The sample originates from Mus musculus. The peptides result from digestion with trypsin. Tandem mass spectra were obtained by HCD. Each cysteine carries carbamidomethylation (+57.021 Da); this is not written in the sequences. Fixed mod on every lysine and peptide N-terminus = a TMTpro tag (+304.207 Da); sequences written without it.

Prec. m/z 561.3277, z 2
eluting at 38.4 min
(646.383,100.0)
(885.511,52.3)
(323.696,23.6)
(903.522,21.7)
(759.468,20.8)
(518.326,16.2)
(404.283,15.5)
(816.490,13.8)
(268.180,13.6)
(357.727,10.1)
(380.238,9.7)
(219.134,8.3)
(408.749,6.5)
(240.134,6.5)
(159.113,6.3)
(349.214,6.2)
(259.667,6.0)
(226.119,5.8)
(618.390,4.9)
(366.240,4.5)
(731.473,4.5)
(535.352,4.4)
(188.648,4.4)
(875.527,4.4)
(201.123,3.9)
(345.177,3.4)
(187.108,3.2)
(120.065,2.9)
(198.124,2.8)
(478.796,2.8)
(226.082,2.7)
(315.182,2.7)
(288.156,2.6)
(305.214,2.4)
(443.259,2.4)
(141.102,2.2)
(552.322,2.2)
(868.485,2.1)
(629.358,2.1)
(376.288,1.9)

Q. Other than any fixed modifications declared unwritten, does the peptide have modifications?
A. None to report.

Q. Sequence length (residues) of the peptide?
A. It has 8 residues.

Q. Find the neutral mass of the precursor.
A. In daltons, 1120.641, from (m/z − 1.00728) × 2.

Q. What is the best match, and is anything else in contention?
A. VNQIGSVT, probability 99%

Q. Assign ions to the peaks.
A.
  120.065 y1
  219.134 y2
  404.283 b1
  518.326 b2
  646.383 b3
  759.468 b4
  816.490 b5
  903.522 b6
  201.123 y2-H2O
  288.156 y3-H2O
  345.177 y4-H2O
  629.358 b3-NH3
  885.511 b6-H2O
  376.288 a1
  618.390 a3
  731.473 a4
  875.527 a6
  552.322 p-H2O^2+
  159.113 int. SV-CO
  187.108 int. SV
  305.214 intact tag

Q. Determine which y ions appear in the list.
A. y1 and y2.

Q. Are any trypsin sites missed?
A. No missed sites.

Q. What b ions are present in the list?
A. b1, b2, b3, b4, b5 and b6.